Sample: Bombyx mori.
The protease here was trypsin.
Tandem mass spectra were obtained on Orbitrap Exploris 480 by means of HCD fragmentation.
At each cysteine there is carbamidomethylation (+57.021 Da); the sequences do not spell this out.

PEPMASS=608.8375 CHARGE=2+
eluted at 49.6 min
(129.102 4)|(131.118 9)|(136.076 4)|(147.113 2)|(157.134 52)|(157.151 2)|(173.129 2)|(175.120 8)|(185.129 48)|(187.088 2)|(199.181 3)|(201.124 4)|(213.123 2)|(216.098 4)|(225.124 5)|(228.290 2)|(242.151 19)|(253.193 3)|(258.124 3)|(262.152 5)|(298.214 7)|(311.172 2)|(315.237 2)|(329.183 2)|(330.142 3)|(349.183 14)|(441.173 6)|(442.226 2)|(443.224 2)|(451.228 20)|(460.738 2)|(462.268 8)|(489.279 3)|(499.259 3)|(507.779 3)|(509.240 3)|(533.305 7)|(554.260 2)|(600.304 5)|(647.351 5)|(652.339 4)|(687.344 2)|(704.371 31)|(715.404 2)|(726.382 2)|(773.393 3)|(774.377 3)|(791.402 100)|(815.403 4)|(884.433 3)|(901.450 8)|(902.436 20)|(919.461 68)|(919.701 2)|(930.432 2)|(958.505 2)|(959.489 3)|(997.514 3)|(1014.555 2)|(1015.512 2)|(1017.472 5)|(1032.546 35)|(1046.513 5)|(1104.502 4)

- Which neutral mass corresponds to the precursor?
  Evaluating 2 × (m/z − 1.00728) gives 1215.660 Da.

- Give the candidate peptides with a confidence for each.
  AIIQSGNALSSR
Match confidence: firm

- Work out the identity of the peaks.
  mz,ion
157.134,a2+
173.129,int LS-CO
175.120,y1+
185.129,b2+
201.124,int LS
216.098,int QS
242.151,int IQ
262.152,y2+
298.214,b3+
311.172,int IQS-H2O
329.183,int IQS
330.142,int SGNA
349.183,y3+
451.228,y9-H2O++
462.268,y4+
533.305,y5+
647.351,y6+
687.344,y7-NH3+
704.371,y7+
773.393,y8-H2O+
774.377,y8-NH3+
791.402,y8+
901.450,y9-H2O+
902.436,y9-NH3+
919.461,y9+
1015.512,y10-NH3+
1032.546,y10+

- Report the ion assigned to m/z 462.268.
  m/z: 462.268 | Ion: y4+ | Description: the last 4 residues (LSSR), charge 1+

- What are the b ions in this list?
  b2 and b3.